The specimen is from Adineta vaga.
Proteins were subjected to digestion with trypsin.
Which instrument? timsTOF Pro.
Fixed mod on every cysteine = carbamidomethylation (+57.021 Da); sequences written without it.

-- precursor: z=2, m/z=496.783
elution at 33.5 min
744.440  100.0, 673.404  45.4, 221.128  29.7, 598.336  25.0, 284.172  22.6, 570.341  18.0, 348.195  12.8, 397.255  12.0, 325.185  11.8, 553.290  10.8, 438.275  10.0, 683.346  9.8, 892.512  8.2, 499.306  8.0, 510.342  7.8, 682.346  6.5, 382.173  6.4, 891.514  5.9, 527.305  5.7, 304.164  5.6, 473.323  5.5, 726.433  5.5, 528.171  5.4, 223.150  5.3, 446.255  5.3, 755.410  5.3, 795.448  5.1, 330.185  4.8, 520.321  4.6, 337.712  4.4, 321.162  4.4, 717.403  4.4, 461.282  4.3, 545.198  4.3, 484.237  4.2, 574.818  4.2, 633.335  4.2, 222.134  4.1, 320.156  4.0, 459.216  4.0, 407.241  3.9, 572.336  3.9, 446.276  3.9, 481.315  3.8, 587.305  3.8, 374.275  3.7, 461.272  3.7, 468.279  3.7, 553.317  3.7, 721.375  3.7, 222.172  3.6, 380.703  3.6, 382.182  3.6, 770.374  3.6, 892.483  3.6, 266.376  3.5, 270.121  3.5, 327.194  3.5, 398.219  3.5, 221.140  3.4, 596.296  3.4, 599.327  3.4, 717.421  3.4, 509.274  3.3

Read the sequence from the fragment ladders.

For the precursor at m/z 496.783 in charge state 2+, the neutral mass is 991.551 Da.

Take water plus a proton (19.018) as the start and read the y series from the C-terminus:
y2 284.172: +265.154 = a gap, perhaps H + K
y3 397.255: +113.083 = L/I
y4 510.342: +113.087 = L/I
y5 673.404: +163.062 = Y
y6 744.440: +71.036 = A
y7 891.514: +147.074 = F
From the last y ion to the whole peptide (MH+): 101.04 = T

Sequence with mass gaps: TFAYLL[265.154 Da]. L = Leu or Ile.

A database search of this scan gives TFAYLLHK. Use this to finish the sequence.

The gap of 265.154 is HK, calculated 265.154.
Total: 991.549 Da calculated, 991.551 Da from the precursor.

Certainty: secure, 99%
Assigned peaks: a2 (221.128), y2 (284.172), b3 (320.156), int(AYL) (348.195), y3 (397.255), y7++ (446.255), y4 (510.342), y5 (673.404), y6 (744.440), y7 (891.514)